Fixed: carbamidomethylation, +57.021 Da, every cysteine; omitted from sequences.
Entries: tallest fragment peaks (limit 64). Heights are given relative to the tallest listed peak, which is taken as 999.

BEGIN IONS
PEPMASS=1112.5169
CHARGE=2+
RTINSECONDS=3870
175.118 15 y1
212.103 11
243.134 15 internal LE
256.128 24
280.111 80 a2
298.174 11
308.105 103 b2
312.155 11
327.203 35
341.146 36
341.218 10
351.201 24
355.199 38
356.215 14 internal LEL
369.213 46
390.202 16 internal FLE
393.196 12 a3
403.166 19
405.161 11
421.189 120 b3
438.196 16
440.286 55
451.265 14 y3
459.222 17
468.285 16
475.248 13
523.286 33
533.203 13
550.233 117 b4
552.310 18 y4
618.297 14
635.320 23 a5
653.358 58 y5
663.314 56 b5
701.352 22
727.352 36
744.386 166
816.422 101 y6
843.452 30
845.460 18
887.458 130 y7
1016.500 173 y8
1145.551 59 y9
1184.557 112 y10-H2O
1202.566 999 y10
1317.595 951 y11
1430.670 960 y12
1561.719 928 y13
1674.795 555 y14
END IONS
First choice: CFLELMLDGEEAYTTYLR
Match probability: 0.99
Molecular formula: C99H150N22O32S2; Residues whose order the peaks leave open: C1-F2, Y16-L17

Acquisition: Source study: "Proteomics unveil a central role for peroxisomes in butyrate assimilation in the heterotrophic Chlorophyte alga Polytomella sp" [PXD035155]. Species sampled: Polytomella sp. SAG 198.80. Sample conditions: strain: SAG 198.80; material: cells; medium: HBP medium with butyrate (1 gC/L); time: exponential growth phase. Digest: trypsin. Spectra were acquired on Q Exactive HF.